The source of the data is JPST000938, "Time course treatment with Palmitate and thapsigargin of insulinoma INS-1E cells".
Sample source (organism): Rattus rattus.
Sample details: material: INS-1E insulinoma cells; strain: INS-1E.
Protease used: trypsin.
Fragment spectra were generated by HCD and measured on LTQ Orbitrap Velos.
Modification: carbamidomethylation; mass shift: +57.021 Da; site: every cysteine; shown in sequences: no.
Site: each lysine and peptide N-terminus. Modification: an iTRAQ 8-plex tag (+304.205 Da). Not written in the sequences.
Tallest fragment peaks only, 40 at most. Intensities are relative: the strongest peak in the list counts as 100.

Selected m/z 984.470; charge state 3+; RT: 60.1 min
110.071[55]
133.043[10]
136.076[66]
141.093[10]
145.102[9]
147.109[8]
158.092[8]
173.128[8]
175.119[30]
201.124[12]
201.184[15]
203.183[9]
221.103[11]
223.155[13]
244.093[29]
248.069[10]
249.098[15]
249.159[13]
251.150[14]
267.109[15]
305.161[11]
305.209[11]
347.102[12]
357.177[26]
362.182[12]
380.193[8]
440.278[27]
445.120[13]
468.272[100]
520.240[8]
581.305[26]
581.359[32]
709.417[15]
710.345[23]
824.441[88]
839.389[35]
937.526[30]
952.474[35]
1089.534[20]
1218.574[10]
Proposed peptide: YIQDIYSCGETVEHLEESTAFR
Probability correct: 99%
Calculated mass: 2950.3962 Da; Explained intensity: 90%; Bond coverage: 12 of 21; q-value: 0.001; Measured neutral mass: 2950.388 Da; Order not fixed by the main ion series: Y6-V12, S18-F21
Assignments:
110.07	imm. H
133.04	imm. C(cam)
136.08	imm. Y
158.09	y1-NH3
173.13	int. TV-CO
175.12	y1
201.12	int. TV
223.16	int. HL-CO
244.09	int. QD
248.07	int. SC
249.10	int. EH-H2O
251.15	int. HL
267.11	int. EH
305.16	y2-NH3
305.21	whole tag
347.10	int. CGE
357.18	int. IQD
362.18	int. EHL-H2O
380.19	int. EHL
440.28	a1
468.27	b1
520.24	int. QDIY
581.31	y5
581.36	b2
709.42	b3
710.35	y6
824.44	b4
839.39	y7
937.53	b5
952.47	y8
1089.53	y9
1218.57	y10